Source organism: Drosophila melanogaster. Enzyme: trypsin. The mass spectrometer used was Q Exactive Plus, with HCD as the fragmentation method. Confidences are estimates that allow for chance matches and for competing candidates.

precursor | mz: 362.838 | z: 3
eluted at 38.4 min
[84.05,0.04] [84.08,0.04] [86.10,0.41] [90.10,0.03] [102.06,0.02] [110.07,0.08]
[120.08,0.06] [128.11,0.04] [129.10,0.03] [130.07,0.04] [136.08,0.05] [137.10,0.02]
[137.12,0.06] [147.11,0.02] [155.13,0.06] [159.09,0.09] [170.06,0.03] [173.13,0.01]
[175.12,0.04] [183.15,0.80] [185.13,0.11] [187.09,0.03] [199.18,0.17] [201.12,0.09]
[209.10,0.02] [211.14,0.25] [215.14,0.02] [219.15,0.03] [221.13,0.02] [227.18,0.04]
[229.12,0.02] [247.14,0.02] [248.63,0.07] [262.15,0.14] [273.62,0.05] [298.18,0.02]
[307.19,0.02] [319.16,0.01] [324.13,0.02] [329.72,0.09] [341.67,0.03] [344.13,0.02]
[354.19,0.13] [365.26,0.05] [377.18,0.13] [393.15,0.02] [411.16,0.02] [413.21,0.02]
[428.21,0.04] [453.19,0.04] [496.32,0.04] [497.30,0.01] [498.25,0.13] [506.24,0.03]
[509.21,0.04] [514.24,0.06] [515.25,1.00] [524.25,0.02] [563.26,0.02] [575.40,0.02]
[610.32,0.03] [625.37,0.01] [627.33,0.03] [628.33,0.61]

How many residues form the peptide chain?
9 residues.

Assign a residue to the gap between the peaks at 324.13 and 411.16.
Observed difference: 87.03. Matching residue: serine (S). Residue mass: 87.03.

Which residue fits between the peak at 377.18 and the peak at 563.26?
A gap of 186.08 fits tryptophan (W), residue mass 186.08.

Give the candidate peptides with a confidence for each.
GEHSLWDSR
Confidence in the match: near certain

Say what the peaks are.
175.12 y(1); 262.15 y(2); 377.18 y(3); 563.26 y(4); 515.25 y(8)^2; 324.13 b(3); 411.16 b(4); 524.25 b(5); 273.62 y(4)-NH3^2; 393.15 b(4)-H2O; 506.24 b(5)-H2O; 84.05 imm(E-H2O); 86.10 imm(L/I); 102.06 imm(E); 110.07 imm(H); 159.09 imm(W)

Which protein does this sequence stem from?
1,4-alpha-glucan branching enzyme (AGBE-RA, U3NIM6), residues 341 to 349; the same sequence is also encoded elsewhere (other genes: 2).

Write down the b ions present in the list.
b3, b4 and b5.

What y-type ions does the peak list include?
y1, y2, y3, y4 and y8.

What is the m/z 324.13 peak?
The peak at m/z 324.13 belongs to b(3), i.e. the first 3 residues (GEH), charge 1+.